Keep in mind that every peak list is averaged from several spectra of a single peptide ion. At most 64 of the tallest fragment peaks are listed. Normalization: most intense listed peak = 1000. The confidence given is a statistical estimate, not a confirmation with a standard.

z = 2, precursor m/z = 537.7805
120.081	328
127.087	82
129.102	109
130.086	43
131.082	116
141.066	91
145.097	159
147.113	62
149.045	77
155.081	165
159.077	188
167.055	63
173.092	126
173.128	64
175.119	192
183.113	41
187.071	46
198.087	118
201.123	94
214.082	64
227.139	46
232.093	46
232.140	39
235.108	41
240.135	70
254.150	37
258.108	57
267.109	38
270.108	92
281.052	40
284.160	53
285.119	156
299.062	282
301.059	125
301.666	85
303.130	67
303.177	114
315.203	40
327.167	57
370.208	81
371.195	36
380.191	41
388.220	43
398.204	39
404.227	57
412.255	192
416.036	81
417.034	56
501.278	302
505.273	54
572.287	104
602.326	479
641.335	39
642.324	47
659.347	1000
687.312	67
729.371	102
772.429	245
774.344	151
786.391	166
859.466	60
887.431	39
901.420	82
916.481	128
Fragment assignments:
175.119: y1 +R
232.140: y2 +G
303.177: y3 +A
404.227: y4 +T
505.273: y5 +T
602.326: y6 +P
301.666: y6++
659.347: y7 +G
772.429: y8 +L
859.466: y9 +S
916.481: y10 +G
159.077: b2 +AS
303.130: b4 +GS
641.335: y7-H2O
642.324: y7-NH3
141.066: b2-H2O
198.087: b3-H2O
285.119: b4-H2O
398.204: b5-H2O
131.082: a2
127.087: internal GP-CO
145.097: internal TA-CO
155.081: internal GP
173.092: internal TA
173.128: internal SL-CO
183.113: internal SL-H2O
201.123: internal SL
214.082: internal SGS-H2O
232.093: internal SGS
371.195: internal PTTA
Rank 1: ASGSLGPTTAGR
Confidence: 99%
Competing matches: none
Modifications: none; Formula: C43H75N15O17; Share of listed intensity explained: 57%; Organism: Escherichia coli

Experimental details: The biological source of the sample is Escherichia coli. Method used for fragmentation: HCD.